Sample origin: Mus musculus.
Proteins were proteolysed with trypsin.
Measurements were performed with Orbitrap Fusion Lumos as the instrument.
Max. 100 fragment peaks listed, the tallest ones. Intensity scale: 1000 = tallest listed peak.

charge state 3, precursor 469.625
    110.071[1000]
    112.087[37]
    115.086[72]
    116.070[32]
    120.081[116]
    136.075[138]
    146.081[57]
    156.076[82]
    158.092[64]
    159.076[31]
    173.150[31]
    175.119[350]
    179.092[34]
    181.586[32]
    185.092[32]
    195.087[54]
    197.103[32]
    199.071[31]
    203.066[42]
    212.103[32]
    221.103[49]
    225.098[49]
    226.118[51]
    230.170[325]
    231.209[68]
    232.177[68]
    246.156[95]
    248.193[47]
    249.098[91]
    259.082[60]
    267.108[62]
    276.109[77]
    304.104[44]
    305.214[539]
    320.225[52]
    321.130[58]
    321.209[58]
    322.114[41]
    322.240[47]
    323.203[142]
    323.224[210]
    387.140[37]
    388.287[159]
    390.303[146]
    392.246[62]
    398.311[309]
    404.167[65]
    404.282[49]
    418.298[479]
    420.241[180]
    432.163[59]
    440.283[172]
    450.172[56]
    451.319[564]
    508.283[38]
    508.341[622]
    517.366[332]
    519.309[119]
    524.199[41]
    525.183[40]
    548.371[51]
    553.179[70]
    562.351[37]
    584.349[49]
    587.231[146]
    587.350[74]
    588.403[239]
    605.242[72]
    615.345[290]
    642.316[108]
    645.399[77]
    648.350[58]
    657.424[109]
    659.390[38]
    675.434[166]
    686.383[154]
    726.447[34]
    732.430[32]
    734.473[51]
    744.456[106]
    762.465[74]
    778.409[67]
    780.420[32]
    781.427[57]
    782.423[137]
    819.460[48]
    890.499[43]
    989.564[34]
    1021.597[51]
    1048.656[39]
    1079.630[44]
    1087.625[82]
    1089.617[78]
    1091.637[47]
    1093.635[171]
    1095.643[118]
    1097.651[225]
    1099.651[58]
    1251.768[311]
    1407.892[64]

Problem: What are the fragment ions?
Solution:
110.071  immonium H
508.341  y(2)
451.319  y(1)
305.214  tag ion
418.298  b(1)
517.366  b(2)
588.403  b(3)
675.434  b(4)
390.303  a(1)
323.203  y(3)(2+)
657.424  b(4)-H2O
744.456  b(5)-H2O
645.399  y(3)
762.465  b(5)
734.473  a(5)
819.460  y(5)
890.499  y(6)
989.564  y(7)
732.430  y(4)

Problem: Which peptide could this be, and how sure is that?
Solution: (tmtpro)-IVASSHGK(tmtpro) 0.99